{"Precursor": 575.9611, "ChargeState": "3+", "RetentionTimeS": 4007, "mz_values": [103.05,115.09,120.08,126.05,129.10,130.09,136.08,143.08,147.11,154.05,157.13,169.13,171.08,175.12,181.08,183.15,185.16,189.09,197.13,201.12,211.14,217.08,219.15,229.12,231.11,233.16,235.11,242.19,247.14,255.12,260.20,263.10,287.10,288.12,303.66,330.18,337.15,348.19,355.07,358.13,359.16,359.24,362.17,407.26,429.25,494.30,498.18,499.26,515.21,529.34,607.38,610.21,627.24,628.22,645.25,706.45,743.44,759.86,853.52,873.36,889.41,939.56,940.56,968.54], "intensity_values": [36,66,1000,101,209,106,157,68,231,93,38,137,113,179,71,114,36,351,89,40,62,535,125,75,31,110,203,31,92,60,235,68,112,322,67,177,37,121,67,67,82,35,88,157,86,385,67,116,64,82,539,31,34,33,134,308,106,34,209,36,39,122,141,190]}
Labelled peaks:
y1 147.11
y2 260.20
y3 407.26
y4 494.30
y5 607.38
y6 706.45
y7 853.52
y8 968.54
b2 217.08
b3 288.12
b4 359.16
b7 645.25
b9 873.36
y1-H2O 129.10
y1-NH3 130.09
y2-H2O 242.19
b7-H2O 627.24
b7-NH3 628.22
a2 189.09
int(AA-CO) 115.09
int(AA) 143.08
int(LS) 201.12
int(FV-CO) 219.15
int(LD) 229.12
int(SF) 235.11
int(FV) 247.14
int(DF) 263.10
int(N[Deamidated]GN) 287.10
int(LSF-H2O) 330.18
int(LSF) 348.19
int(AN[Deamidated]GN) 358.13
int(DFV) 362.17
Imm-F 120.08
Proposed peptide: SEAAN[Deamidated]GNLDFVLSFLK
Reliability: 0.75
Next best: SEAANGN[Deamidated]LDFVLSFLK (0.20)
Too few site-determining ions to place the modification firmly.

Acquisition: Monoclonal antibodies were used to immunoprecipitate their target proteins from cell culture extracts, maize or zebrafish tissue lysates. The specific bands, identified by comparison with a negative antibody control on SDS-PAGE and Western blot, were excised and analysed by LC-MS/MS to identify the antigen. Antibody cross-linked to CNBr-activated Sepharose 4B, pull-down from membrane or nuclear extracts; target band excised from Coomassie-stained SDS-PAGE, in-gel digested; LC-MS/MS on Q Exactive or LTQ Orbitrap Velos. Conditions of this sample: material: SDS-PAGE gel band of immunoprecipitate; treatment: immunoprecipitation with monoclonal antibody; extract: antibody pull-down, in-gel digest. The protease used was trypsin. Fragmentation method: HCD.